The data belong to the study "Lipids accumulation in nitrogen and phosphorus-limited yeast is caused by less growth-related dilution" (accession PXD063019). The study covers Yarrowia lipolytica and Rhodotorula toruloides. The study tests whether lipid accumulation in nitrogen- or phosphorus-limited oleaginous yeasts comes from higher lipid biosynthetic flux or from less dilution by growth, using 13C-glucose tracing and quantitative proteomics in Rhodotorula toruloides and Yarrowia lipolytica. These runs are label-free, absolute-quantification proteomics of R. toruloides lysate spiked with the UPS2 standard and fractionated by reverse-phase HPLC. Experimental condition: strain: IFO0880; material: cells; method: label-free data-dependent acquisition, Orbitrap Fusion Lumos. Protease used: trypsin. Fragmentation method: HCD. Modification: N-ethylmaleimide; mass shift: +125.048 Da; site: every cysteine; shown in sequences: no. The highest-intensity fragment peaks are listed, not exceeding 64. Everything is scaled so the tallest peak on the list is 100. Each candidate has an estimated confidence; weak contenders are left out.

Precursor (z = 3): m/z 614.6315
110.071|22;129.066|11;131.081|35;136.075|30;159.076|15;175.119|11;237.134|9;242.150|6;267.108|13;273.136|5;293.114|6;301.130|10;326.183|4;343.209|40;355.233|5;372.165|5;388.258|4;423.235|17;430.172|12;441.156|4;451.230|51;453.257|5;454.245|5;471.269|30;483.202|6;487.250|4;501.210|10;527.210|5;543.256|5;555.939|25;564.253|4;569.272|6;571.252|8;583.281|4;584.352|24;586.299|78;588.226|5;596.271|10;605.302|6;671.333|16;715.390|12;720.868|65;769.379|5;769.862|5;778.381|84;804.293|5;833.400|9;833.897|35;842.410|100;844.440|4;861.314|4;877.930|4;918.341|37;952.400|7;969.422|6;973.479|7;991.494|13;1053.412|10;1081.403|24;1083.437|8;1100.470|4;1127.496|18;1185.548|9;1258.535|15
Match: SAQDVRPDEEMLQPAR (prob. 0.99)
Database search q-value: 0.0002 | Neutral mass: 1840.873 Da | Order not fixed by the main ion series: P7-D8, P14-A15
Identified fragments: a2 at 131.081, b2 at 159.076, y1 at 175.119, internal LQ at 242.150, y3-NH3 at 326.183, y3 at 343.209, y4-H2O at 453.257, y4-NH3 at 454.245, y4 at 471.269, b10++ at 564.253, y5 at 584.352, y11++ at 671.333, y6 at 715.390, y12++ at 720.868, y13-H2O++ at 769.379, y13-NH3++ at 769.862, y13++ at 778.381, y14-H2O++ at 833.400, y14-NH3++ at 833.897, y14++ at 842.410, y7 at 844.440, y15++ at 877.930, y8 at 973.479, b10 at 1127.496, y10 at 1185.548, b11 at 1258.535